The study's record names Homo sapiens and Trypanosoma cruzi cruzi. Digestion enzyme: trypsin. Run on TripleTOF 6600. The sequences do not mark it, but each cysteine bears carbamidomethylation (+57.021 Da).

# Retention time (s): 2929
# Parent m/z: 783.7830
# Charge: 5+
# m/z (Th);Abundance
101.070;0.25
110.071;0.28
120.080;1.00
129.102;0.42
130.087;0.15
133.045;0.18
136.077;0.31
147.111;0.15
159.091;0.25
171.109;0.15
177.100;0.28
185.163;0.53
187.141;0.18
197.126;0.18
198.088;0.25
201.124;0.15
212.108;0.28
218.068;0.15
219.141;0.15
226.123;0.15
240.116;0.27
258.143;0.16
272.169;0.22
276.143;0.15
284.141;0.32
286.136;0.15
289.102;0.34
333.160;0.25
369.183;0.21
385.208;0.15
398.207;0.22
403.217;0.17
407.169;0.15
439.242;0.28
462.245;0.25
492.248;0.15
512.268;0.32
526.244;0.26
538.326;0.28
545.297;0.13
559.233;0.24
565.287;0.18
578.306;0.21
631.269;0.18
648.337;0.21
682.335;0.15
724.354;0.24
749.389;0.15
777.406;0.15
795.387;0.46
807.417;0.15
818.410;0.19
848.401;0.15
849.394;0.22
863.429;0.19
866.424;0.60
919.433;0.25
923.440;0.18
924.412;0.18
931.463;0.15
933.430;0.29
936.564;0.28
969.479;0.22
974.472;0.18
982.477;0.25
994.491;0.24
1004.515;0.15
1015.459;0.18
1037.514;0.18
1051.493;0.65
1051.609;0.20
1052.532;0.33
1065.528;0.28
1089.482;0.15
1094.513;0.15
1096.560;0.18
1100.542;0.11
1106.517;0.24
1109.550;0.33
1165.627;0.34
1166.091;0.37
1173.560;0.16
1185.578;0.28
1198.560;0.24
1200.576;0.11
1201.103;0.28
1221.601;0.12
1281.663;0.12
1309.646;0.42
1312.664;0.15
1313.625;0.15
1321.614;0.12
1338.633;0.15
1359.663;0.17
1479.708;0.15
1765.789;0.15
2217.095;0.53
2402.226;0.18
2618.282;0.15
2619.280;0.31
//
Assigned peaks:
147.111 y1 +K
648.337 y5
749.389 y6 +T
863.429 y8 +GG
1106.517 y10 +NE
1065.528 y18 2+
2217.095 y19 +S
777.406 y20 3+ +L
1201.103 y21 2+ +A
2618.282 y23 +GC
1309.646 y23 2+
974.472 y26 3+ +GFV
512.268 b4
724.354 b6 +PD
795.387 b7 +A
866.424 b8 +A
994.491 b9 +Q
1051.493 b10 +G
526.244 b10 2+
1198.560 b11 +F
129.102 y1-H2O
130.087 y1-NH3
258.143 y2-H2O
1089.482 y10-NH3
1100.542 y19-NH3 2+
848.401 b8-H2O
849.394 b8-NH3
333.160 internal QGF
462.245 internal LHNP
101.070 Imm-Q
110.071 Imm-H
120.080 Imm-F
136.077 Imm-Y
159.091 Imm-W
2619.280 y23 isotope
Putative IDs:
* FLHNPDAAQGFVGCALSSTIQRFYKNEGGTWSVEK [99%]
Mods: only the fixed ones | Elemental formula: C175H260N48O53S | Monoisotopic mass: 3913.8846 Da | Intensity explained: 43% | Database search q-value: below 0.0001 | Organism: Homo sapiens | Measured neutral mass: 3913.879 Da | Residues the ladder does not order: F1-N4, P5-D6, G13-C14, S18-K25, N26-E27, W31-E34